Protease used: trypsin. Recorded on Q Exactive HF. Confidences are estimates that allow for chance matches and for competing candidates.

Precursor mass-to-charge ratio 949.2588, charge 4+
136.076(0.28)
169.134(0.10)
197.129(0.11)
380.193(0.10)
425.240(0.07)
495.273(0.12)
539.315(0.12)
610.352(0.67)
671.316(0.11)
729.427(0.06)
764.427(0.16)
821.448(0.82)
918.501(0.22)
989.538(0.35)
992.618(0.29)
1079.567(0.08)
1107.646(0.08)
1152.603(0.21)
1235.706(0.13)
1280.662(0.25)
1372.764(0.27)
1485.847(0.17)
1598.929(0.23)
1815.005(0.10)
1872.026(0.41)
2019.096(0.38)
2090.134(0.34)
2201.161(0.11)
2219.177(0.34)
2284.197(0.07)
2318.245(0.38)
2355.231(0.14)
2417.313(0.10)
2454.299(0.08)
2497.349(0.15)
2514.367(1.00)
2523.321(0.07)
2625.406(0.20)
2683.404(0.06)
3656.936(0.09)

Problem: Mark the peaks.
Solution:
mz,ion
992.618,y6+
1107.646,y7+ +D
1235.706,y8+ +Q
1372.764,y9+ +H
1485.847,y10+ +L
1598.929,y11+ +I
1815.005,y13+ +TD
1872.026,y14+ +G
2019.096,y15+ +F
2090.134,y16+ +A
2219.177,y17+ +E
2318.245,y18+ +V
2417.313,y19+ +V
2514.367,y20+ +P
539.315,b2+ +(tmtpro)-AY
610.352,b3+ +A
764.427,b5+ +PG
821.448,b6+ +G
918.501,b7+ +P
989.538,b8+ +A
1152.603,b9+ +Y
1280.662,b10+ +Q
2201.161,y17-H2O+
2497.349,y20-NH3+
2625.406,y21-NH3+
169.134,internal PV-CO
197.129,internal PV
380.193,internal PGGPA
425.240,internal PVVE
136.076,imm Y

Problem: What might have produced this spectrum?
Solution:
#1 (tmtpro)-AYAPGGPAYQPVVEAFGTDILHQDGTINRK(tmtpro) (prob. 99%)

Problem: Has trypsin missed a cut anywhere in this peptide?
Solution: Cleavage was missed after R29, for a total of 1.

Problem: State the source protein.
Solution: Bifunctional coenzyme A synthase (Coasy, Q5XIA5), residues 394 to 423.

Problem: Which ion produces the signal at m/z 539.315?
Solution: Ion b2+ is the peak at m/z 539.315: the first 2 residues (AY), charge 1+.

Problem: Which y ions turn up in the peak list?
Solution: y6, y7, y8, y9, y10, y11, y13, y14, y15, y16, y17, y18, y19 and y20.